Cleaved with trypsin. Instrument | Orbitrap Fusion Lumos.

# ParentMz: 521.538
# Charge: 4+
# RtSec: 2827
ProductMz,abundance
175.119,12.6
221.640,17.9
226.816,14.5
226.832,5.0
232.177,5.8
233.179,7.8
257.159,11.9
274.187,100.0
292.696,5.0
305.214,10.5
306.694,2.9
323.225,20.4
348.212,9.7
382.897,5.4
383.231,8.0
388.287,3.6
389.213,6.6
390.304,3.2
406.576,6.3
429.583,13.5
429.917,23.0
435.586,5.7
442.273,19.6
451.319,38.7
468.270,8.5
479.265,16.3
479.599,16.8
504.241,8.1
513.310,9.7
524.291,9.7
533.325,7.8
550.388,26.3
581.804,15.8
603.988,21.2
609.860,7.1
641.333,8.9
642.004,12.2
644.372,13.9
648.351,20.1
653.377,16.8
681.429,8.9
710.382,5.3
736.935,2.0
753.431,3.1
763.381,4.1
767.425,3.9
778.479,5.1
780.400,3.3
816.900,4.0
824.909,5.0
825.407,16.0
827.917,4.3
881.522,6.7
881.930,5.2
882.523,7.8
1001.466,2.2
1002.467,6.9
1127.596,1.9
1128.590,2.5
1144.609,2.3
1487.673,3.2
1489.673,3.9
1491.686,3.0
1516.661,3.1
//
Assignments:
y1 175.119
y2-NH3 257.159
y2 274.187
whole tag 305.214
y3 389.213
a1 390.304
y9+++ 479.265
y9+++ isotope 479.599
y4 504.241
b2 533.325
b10+++ 603.988
b3 648.351
b4 763.381
y11-NH3++ 824.909
Candidate: [TMTpro]-LDDDRIK[TMTpro]DDDVR
Confidence: 99%
Modified residues: a TMTpro tag on the N-terminus and a TMTpro tag on K7
Monoisotopic mass: 2082.1202 Da
Explained intensity: 35%
Bond coverage: 7 of 11
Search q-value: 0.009
Precursor neutral mass: 2082.123 Da
Stretches of unproven order: L1-D2, R5-D8